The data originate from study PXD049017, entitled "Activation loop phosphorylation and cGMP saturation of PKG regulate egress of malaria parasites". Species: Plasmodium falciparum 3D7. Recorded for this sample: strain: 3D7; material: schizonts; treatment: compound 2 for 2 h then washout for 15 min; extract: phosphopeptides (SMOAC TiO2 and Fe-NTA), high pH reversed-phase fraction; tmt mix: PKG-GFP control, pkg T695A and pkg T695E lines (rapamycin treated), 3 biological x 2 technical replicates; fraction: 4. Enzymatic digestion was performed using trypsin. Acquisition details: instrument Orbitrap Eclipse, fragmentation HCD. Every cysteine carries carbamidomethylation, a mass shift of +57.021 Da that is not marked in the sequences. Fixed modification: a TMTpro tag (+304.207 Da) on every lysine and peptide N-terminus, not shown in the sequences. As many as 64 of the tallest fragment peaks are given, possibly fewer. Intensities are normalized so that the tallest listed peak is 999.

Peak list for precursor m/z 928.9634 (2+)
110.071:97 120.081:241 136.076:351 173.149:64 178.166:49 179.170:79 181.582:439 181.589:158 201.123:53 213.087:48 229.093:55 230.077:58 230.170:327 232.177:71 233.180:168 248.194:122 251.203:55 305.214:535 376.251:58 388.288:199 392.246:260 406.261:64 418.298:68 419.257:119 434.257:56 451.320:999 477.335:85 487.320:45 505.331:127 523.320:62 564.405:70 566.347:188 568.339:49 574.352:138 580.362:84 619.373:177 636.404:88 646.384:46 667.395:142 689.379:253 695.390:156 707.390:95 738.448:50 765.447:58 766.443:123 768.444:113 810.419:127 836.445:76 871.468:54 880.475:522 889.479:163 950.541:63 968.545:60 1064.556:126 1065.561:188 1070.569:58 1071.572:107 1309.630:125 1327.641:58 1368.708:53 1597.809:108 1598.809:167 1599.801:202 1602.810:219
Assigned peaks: y1 +K (451.320); y2 +D (566.347); y3 +E (695.390); y4 +D (810.419); y6 +FI (1070.569); b1 +S (392.246); b2 +L (505.331); b2-H2O (487.320); b3-H3PO4 (574.352); b4-H3PO4 (689.379); b5-H3PO4 (836.445); b7-H3PO4 (1064.556); a2 (477.335); F immonium (120.081); tag ion (305.214)
Putative peptide: SLS(ph)DFIDEDK
Assignment confidence: secure, 99%
Modified residues: phosphorylation on S3
Chemical formula: C66[13C]14H128N13[15N]4O30P
Theoretical neutral mass: 1855.9102 Da
Species: Plasmodium falciparum
Precursor neutral mass: 1855.912 Da